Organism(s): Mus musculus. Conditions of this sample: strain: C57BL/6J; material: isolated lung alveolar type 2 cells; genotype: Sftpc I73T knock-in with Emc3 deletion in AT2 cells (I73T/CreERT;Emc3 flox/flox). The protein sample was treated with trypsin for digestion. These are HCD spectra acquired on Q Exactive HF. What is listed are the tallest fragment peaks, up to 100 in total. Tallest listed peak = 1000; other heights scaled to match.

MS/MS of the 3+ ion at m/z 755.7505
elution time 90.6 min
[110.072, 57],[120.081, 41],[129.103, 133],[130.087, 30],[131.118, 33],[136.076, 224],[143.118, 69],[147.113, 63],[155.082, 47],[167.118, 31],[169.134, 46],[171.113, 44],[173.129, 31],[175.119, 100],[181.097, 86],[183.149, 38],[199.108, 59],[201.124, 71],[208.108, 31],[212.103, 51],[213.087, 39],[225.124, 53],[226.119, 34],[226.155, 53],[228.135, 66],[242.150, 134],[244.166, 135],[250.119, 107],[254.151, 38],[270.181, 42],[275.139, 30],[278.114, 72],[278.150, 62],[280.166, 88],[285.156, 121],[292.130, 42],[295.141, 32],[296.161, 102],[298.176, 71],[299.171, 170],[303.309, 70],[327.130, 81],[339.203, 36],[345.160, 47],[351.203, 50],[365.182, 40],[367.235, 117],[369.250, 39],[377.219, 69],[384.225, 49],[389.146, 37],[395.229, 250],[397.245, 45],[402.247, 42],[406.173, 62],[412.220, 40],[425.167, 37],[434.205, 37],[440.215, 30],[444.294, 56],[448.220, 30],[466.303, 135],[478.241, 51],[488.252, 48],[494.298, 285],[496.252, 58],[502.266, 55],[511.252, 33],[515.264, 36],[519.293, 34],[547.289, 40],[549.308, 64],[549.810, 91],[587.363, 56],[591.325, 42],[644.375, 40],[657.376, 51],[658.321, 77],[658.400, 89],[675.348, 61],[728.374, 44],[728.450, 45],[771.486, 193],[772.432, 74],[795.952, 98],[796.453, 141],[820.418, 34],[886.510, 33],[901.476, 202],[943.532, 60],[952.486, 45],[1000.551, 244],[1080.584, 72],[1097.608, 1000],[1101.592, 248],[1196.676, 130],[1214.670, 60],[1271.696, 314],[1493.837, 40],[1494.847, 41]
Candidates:
* VGINYQPPTVVPGGDLAK[+57.0215]VQR	high
Elemental formula: C101H165N29O30
Monoisotopic mass: 2264.2277 Da
Mass error: +0.9 ppm
Explained intensity: 52%
Bonds covered: 15 of 20
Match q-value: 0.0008
Order not fixed by the main ion series: V1-I3, P8-V10, V19-Q20
Labelled peaks:
y1	175.119
y3	402.247
y4	587.363
y5	658.400
y6	771.486
y7	886.510
y8	943.532
y9	1000.551
y10	1097.608
y10^2	549.308
y11	1196.676
y14	1493.837
y15^2	795.952
b3	270.181
b4	384.225
b5	547.289
b6	675.348
y10-17	1080.584
b6-17	658.321
b9-18	952.486
a2	129.103
a5	519.293
internal PGG	212.103
internal VPG	254.151
internal PPT-18	278.150
internal PTV-18	280.166
internal GIN	285.156
internal PPT	296.161
internal PTV	298.176
internal PGGD	327.130
internal PPTV	395.229
internal PTVV	397.245
internal NYQ	406.173
internal PGGDL	440.215
internal GINY	448.220
internal PPTVV	494.298
internal PGGDLA	511.252
immonium Y	136.076
y15^2 iso1	796.453
y14 iso1	1494.847